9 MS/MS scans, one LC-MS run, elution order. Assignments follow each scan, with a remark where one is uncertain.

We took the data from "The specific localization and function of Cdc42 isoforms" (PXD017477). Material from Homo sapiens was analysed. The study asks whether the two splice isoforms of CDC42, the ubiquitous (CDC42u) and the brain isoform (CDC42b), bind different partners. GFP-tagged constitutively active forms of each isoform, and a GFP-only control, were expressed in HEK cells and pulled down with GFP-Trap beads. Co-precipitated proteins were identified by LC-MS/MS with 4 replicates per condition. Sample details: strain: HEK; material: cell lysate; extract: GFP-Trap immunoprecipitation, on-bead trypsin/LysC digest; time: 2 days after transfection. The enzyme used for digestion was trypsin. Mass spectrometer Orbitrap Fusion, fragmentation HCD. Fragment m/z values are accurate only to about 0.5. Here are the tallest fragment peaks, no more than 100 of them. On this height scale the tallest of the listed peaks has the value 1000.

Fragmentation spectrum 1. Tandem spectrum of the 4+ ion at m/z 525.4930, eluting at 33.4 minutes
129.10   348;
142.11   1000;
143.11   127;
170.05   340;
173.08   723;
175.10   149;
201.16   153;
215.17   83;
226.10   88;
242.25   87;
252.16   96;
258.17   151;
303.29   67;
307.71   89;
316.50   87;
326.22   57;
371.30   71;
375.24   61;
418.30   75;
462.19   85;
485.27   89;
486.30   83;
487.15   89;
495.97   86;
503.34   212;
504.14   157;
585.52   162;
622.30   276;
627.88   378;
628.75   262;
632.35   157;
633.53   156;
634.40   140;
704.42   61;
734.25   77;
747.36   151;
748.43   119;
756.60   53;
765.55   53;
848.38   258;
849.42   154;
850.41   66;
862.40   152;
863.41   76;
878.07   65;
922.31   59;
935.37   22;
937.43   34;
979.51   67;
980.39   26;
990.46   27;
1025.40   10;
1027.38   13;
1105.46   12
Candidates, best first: unassigned

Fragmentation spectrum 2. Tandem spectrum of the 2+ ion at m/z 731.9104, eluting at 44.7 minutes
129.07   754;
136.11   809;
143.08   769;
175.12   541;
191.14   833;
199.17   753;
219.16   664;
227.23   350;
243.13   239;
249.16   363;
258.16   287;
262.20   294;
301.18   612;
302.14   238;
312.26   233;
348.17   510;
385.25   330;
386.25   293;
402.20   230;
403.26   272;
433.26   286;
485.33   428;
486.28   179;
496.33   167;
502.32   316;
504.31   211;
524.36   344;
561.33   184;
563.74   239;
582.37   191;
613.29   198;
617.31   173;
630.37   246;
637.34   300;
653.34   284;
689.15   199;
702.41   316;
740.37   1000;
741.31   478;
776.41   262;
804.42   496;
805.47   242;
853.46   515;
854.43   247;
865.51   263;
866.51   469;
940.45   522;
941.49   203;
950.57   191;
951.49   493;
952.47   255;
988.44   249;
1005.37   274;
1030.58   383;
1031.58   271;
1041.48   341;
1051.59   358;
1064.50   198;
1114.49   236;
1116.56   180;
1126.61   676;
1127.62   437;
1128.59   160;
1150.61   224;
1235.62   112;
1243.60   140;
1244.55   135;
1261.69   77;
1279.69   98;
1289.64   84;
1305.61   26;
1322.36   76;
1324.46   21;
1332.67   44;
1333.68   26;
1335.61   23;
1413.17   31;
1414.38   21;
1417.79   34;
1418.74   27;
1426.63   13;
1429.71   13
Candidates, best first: no peptide assigned

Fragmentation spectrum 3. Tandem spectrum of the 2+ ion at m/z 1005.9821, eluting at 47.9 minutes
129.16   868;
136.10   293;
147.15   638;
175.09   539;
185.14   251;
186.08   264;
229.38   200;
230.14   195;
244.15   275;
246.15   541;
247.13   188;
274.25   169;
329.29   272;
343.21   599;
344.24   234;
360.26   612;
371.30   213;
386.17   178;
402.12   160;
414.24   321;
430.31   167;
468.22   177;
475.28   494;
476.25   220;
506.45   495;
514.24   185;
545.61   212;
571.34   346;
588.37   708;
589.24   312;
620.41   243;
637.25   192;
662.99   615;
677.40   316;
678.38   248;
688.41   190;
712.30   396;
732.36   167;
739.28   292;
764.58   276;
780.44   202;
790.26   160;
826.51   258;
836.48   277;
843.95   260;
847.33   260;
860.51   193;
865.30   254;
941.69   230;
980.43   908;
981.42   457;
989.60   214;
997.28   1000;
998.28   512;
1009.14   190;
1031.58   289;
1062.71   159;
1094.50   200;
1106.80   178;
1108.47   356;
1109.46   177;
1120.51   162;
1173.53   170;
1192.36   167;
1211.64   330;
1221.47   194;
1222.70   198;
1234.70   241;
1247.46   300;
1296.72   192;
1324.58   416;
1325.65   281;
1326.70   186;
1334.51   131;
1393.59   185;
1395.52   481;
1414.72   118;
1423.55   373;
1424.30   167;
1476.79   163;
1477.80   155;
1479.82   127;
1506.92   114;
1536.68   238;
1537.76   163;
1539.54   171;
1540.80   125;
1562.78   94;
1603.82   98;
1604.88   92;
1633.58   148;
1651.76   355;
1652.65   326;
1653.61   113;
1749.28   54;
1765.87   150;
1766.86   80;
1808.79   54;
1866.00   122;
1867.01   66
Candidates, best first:
1) EGRGNYSTDQLCVLDNVK - 90%
Peak assignments: 147.15: y1 +K; 246.15: y2 +V; 360.26: y3 +N; 475.28: y4 +D; 588.37: y5 +L; 1031.58: y9; 941.69: y17^2+; 343.21: b3 +EGR; 514.24: b5 +GN; 677.40: b6 +Y; 865.30: b8 +ST; 980.43: b9 +D; 1108.47: b10 +Q; 1221.47: b11 +L; 1324.58: b12 +C; 662.99: b12^2+; 1423.55: b13 +V; 712.30: b13^2+; 1536.68: b14 +L; 1651.76: b15 +D; 1765.87: b16 +N; 129.16: y1-H2O; 571.34: y5-NH3; 847.33: b8-H2O; 997.28: p-H2O^2+; 136.10: imm. Y; 589.24: y5 M+1; 981.42: b9 M+1; 1109.46: b10 M+1; 1325.65: b12 M+1; 1537.76: b14 M+1; 1652.65: b15 M+1; 1766.86: b16 M+1

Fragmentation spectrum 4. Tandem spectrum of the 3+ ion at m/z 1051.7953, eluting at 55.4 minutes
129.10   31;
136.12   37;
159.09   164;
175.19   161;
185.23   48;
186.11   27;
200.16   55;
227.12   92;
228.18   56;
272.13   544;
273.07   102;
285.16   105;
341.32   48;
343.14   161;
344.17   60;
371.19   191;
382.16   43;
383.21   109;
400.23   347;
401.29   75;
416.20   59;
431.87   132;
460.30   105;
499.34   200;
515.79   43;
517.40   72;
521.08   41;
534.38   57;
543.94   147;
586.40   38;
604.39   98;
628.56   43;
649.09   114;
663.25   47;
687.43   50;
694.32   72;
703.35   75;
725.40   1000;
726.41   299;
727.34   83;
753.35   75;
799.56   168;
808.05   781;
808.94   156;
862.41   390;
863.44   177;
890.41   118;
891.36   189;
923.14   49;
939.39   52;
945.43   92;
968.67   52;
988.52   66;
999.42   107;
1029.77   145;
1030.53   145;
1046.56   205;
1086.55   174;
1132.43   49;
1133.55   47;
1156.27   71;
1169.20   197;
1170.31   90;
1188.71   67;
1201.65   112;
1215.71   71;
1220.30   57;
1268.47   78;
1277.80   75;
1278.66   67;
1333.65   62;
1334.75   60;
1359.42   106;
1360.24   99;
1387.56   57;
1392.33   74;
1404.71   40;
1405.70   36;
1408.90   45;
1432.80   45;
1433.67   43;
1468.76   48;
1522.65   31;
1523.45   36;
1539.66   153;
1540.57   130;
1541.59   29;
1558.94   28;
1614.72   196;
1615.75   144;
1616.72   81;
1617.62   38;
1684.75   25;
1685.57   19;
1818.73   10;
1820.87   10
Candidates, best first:
1) TGLVYDQNM[+15.9949]M[+15.9949]NHCNLWDSHHPEVPQR - 90%
Peak assignments: 175.19: y1 +R; 400.23: y3 +PQ; 499.34: y4 +V; 725.40: y6 +PE; 862.41: y7 +H; 431.87: y7^2+; 999.42: y8 +H; 1086.55: y9 +S; 543.94: y9^2+; 1201.65: y10 +D; 1387.56: y11 +W; 694.32: y11^2+; 1614.72: y13 +NL; 808.05: y13^2+; 1392.33: y22^2+; 272.13: b3 +TGL; 371.19: b4 +V; 534.38: b5 +Y; 891.36: b8 +DQN; 1539.66: b13; 285.16: y2-H2O; 382.16: y3-H2O; 383.21: y3-NH3; 1432.80: y23-H2O^2+; 1522.65: b13-NH3; 136.12: imm. Y; 401.29: y3 M+1; 726.41: y6 M+1; 1523.45: b13-NH3 M+1; 1540.57: b13 M+1; 1615.75: y13 M+1

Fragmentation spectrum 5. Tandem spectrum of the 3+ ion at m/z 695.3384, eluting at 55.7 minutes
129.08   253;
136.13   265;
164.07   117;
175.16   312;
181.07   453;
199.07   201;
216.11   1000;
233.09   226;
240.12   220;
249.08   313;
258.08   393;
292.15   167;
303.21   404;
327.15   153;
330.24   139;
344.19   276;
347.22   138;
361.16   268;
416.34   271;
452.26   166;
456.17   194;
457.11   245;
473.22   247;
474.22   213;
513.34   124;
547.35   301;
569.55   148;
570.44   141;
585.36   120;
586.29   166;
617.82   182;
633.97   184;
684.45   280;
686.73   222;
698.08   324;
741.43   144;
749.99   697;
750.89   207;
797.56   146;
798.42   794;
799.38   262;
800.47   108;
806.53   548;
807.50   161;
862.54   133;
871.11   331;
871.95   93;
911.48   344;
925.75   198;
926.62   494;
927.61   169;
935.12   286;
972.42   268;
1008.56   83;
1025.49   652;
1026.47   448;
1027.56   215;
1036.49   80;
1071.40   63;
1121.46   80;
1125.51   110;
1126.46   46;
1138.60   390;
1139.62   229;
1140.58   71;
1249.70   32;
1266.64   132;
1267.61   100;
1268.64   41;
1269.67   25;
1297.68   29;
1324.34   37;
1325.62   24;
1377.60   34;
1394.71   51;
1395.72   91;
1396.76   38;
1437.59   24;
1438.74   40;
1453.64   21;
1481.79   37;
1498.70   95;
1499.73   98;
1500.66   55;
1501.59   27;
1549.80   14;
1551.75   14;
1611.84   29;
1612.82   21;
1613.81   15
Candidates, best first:
1) SQQEICEQLNINHMIQR - 90%
Peak assignments: 175.16: y1 +R; 303.21: y2 +Q; 416.34: y3 +I; 547.35: y4 +M; 684.45: y5 +H; 798.42: y6 +N; 911.48: y7 +I; 1025.49: y8 +N; 513.34: y8^2+; 1138.60: y9 +L; 1266.64: y10 +Q; 633.97: y10^2+; 1395.72: y11 +E; 1498.70: y12 +C; 749.99: y12^2+; 1611.84: y13 +I; 806.53: y13^2+; 871.11: y14^2+ +E; 935.12: y15^2+ +Q; 216.11: b2 +SQ; 344.19: b3 +Q; 473.22: b4 +E; 586.29: b5 +I; 1008.56: y8-NH3; 1249.70: y10-NH3; 1481.79: y12-NH3; 797.56: y13-H2O^2+; 199.07: b2-NH3; 327.15: b3-NH3; 456.17: b4-NH3; 799.38: y6 M+1; 1026.47: y8 M+1; 1139.62: y9 M+1; 1267.61: y10 M+1; 1396.76: y11 M+1; 1499.73: y12 M+1; 1612.82: y13 M+1

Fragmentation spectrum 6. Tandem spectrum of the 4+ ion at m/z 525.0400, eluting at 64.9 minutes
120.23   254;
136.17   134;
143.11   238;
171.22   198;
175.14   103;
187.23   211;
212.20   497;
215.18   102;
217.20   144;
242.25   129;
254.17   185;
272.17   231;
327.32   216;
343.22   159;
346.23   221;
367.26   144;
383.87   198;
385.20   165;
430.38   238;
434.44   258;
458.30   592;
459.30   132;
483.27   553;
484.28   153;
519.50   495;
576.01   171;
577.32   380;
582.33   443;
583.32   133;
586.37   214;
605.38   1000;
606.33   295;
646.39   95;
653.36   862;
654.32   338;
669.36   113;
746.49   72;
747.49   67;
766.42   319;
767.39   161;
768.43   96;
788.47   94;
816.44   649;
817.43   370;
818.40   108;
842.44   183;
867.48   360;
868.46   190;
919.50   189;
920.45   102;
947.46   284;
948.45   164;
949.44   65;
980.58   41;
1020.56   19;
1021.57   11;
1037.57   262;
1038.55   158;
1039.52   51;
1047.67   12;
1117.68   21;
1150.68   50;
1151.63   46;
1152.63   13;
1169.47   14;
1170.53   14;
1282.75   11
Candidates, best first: no peptide assigned

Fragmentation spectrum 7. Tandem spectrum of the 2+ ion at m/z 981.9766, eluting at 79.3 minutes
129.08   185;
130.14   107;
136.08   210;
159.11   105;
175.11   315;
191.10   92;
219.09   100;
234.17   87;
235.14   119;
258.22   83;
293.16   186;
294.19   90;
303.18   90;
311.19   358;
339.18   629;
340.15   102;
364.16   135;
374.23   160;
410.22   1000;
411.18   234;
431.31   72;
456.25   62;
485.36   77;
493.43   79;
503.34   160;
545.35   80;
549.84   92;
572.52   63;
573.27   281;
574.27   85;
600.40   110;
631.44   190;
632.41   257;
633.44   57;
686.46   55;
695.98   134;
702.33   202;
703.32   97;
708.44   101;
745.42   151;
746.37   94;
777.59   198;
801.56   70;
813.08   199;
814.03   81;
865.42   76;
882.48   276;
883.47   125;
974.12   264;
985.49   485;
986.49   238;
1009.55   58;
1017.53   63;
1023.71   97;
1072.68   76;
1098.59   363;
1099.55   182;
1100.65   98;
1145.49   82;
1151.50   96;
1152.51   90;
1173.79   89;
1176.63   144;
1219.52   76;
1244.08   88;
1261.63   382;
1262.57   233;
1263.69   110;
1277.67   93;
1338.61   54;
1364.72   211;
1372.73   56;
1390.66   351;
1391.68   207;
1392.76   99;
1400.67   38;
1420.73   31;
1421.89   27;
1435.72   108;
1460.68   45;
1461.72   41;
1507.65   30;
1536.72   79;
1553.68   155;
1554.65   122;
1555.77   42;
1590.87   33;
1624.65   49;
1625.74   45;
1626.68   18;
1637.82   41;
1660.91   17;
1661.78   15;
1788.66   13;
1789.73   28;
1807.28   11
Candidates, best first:
1) [-17.0265]-QNIAYEYLCHLEEAKR - 90%
Peak assignments: 175.11: y1 +R; 303.18: y2 +K; 374.23: y3 +A; 503.34: y4 +E; 632.41: y5 +E; 745.42: y6 +L; 882.48: y7 +H; 985.49: y8 +C; 493.43: y8^2+; 1098.59: y9 +L; 549.84: y9^2+; 1261.63: y10 +Y; 631.44: y10^2+; 1390.66: y11 +E; 695.98: y11^2+; 1553.68: y12 +Y; 777.59: y12^2+; 1624.65: y13 +A; 813.08: y13^2+; 339.18: b3 +[-17.0265]-QNI; 410.22: b4 +A; 573.27: b5 +Y; 702.33: b6 +E; 1460.68: b12; 485.36: y4-H2O; 1372.73: y11-H2O; 1536.72: y12-NH3; 311.19: a3; 545.35: a5; 136.08: imm. Y; 411.18: b4 M+1; 574.27: b5 M+1; 633.44: y5 M+1; 703.32: b6 M+1; 746.37: y6 M+1; 883.47: y7 M+1; 986.49: y8 M+1; 1099.55: y9 M+1; 1262.57: y10 M+1; 1391.68: y11 M+1; 1461.72: b12 M+1; 1554.65: y12 M+1; 1625.74: y13 M+1

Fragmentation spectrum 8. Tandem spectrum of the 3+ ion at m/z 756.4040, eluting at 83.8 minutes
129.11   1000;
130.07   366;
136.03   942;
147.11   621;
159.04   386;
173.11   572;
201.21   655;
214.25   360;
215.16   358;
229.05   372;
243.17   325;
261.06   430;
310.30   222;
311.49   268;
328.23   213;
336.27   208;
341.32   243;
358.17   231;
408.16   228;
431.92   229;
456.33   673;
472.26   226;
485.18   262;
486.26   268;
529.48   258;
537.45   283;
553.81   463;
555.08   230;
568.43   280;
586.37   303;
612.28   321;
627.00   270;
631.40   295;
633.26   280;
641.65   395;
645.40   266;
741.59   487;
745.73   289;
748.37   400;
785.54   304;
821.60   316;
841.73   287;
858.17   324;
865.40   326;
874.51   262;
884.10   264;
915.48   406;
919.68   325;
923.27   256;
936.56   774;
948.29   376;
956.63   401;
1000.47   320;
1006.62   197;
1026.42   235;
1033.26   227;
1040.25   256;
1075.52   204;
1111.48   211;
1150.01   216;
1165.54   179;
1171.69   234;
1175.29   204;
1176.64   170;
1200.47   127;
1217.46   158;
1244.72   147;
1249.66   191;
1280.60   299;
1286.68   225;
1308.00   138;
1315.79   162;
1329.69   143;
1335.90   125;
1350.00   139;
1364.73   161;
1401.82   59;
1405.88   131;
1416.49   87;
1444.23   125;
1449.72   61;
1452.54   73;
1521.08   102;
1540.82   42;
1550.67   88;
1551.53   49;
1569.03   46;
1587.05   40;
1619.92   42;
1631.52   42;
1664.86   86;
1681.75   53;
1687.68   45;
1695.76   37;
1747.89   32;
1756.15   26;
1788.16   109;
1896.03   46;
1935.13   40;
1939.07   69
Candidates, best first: unidentified

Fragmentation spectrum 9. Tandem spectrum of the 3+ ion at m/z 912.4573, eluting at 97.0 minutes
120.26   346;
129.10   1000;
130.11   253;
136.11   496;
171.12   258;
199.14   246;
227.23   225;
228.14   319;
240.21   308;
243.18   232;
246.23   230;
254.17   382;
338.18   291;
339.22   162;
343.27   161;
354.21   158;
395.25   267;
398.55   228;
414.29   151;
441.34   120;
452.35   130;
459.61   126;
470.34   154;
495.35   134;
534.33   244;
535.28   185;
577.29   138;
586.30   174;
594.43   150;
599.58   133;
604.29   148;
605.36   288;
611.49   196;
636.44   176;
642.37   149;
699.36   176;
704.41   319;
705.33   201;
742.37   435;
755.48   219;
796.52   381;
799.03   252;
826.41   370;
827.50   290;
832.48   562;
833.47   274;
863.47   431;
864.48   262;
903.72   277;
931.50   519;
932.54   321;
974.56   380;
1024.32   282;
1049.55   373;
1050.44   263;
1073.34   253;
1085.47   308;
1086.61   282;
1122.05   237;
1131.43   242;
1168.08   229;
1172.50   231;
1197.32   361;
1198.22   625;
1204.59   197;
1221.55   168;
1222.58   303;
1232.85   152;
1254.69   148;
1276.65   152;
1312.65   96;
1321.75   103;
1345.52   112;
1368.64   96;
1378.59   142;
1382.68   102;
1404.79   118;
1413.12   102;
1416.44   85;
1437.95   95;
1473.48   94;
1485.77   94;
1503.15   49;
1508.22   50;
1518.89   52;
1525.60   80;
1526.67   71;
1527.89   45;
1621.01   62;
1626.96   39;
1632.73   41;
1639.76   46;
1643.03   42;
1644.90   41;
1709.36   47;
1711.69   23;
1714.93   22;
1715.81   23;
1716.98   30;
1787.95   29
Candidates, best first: unknown